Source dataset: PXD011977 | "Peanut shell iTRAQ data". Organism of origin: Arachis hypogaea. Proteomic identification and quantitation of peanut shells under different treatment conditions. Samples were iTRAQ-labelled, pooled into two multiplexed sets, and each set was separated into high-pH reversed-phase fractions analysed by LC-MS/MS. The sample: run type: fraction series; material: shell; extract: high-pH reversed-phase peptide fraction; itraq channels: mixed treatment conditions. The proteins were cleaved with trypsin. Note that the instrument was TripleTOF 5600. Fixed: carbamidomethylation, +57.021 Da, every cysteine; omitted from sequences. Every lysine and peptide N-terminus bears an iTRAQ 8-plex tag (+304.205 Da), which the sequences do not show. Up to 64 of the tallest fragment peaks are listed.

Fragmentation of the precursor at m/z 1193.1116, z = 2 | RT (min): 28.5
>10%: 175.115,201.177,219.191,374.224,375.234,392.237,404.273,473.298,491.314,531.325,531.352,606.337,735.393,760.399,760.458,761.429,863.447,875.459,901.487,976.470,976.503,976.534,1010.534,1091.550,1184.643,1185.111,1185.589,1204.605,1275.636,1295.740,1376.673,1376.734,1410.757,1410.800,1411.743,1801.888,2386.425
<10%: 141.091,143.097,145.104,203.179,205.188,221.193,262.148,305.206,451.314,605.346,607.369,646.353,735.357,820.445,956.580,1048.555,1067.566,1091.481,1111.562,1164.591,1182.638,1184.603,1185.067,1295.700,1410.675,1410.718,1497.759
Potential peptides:
1) SVDEQFTALDTNNDGVLSR | secure
Modified residues: only the fixed ones | Chemical formula: C93[13C]7H161N28[15N]O38 | Calculated monoisotopic mass: 2384.1763 Da | Cleavages seen: 13 of 18 | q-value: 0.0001 | Neutral mass: 2384.209 Da
Marked peaks:
y2 262.148
y3 375.234
y5 531.325
y6 646.353
y7 760.399
b1 392.237
b2 491.314
b3 606.337
b4 735.393
b5 863.447
b7 1111.562
b9 1295.700
b10 1410.718
y11-H2O 1185.589
b2-H2O 473.298
b8-H2O 1164.591
prec-NH3++ 1184.603
prec-NH3++ iso1 1185.111